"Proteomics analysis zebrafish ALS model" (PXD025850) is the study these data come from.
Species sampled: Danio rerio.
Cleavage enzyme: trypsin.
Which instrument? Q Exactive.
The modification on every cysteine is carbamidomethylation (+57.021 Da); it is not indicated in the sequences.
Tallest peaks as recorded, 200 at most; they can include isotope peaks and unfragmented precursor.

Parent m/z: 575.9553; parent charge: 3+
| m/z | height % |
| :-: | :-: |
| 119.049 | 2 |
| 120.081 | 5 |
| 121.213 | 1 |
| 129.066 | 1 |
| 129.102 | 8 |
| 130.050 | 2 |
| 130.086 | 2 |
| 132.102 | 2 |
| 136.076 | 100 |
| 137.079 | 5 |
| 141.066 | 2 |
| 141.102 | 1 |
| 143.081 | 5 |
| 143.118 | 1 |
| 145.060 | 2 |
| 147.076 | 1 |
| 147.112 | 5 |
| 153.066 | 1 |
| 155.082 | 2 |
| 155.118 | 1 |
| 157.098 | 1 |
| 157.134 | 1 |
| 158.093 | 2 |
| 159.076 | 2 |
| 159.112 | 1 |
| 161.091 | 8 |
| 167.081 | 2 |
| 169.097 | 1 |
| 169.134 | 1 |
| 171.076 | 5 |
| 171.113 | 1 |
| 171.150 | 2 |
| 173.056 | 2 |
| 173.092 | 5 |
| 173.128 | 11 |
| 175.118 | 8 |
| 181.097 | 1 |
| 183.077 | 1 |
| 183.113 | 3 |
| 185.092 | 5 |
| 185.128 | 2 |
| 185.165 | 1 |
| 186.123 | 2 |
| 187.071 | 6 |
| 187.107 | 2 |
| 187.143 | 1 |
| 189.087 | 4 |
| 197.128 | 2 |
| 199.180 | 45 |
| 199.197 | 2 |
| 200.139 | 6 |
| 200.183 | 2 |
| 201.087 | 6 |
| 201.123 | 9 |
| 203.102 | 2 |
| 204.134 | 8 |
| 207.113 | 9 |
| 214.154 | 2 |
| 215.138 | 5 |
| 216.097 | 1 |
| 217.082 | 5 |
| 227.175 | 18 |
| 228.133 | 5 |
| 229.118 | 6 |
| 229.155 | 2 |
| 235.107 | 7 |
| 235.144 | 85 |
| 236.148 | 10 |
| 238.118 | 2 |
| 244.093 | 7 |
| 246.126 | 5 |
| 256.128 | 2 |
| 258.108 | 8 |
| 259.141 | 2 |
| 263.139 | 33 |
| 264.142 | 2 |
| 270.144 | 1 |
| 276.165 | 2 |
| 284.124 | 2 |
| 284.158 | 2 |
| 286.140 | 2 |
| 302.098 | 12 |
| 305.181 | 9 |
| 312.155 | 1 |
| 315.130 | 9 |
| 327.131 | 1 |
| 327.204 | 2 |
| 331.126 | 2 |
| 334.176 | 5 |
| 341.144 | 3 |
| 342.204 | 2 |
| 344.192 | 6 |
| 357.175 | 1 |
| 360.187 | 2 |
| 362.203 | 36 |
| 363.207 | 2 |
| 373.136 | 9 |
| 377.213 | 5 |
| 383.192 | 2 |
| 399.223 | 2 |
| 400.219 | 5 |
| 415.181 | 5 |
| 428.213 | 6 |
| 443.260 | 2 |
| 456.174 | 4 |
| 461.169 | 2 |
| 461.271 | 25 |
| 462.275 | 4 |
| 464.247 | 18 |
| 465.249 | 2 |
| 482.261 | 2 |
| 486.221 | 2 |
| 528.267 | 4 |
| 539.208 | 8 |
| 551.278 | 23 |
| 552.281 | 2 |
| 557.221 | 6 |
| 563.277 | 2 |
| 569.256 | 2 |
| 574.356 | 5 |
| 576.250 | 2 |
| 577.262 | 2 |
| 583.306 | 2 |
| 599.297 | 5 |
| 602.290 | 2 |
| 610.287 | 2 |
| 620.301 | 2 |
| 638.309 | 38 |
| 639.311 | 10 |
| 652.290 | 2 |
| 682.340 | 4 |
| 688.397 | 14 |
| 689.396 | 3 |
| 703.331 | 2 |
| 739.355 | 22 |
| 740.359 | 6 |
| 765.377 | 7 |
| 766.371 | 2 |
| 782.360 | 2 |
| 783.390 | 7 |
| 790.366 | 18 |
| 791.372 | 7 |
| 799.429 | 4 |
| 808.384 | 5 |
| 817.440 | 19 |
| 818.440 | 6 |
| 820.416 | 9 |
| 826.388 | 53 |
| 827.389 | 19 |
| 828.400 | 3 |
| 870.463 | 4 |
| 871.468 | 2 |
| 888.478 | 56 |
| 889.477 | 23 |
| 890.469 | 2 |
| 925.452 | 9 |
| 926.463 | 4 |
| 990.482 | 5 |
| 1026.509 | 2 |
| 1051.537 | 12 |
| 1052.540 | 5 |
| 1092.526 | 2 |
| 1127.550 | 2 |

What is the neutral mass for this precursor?
The calculation (m/z − 1.00728) × 3 returns 1724.844 Da.

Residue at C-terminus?
Arginine, symbol R.

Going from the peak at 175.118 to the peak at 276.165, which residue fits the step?
The difference is 101.047, which corresponds to threonine (T), residue mass 101.048.

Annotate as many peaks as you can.
y8 = 826.388, a2 = 199.180, y6 = 638.309, y5 = 551.278, y7 = 739.355, y8 isotope = 827.389, y4 = 464.247, b2 = 227.175, internal DGE = 302.098, y6 isotope = 639.311, internal DGEA = 373.136, y9 = 925.452, y1 = 175.118, internal GEA = 258.108, b8-H2O = 783.390, y7 isotope = 740.359, y3 = 377.213, y8-H2O = 808.384, b6 = 599.297, internal LDGE = 415.181, y9 isotope = 926.463, b7-H2O = 682.340, b5 = 528.267, y8 2nd isotope = 828.400, y2-NH3 = 259.141, y1-NH3 = 158.093, internal LDG = 286.140, y10 = 1026.509, y11 = 1127.550, a2 isotope = 200.183, b4 = 399.223, y4 isotope = 465.249, y5 isotope = 552.281, y6-H2O = 620.301, y2 = 276.165, b3 = 342.204, y3-NH3 = 360.187

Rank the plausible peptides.
LLDGEATTVSTSSSTTR
ID confidence: 0.99
Likely co-fragmented peptide: VYAENIVGTGK (2+), giving y1 = 147.112, y2 = 204.134, b2 = 263.139, y3 = 305.181, b3 = 334.176, y4 = 362.203, y5 = 461.271, y6 = 574.356, b5 = 577.262, y7 = 688.397, y8 = 817.440, y9 = 888.478, y10 = 1051.537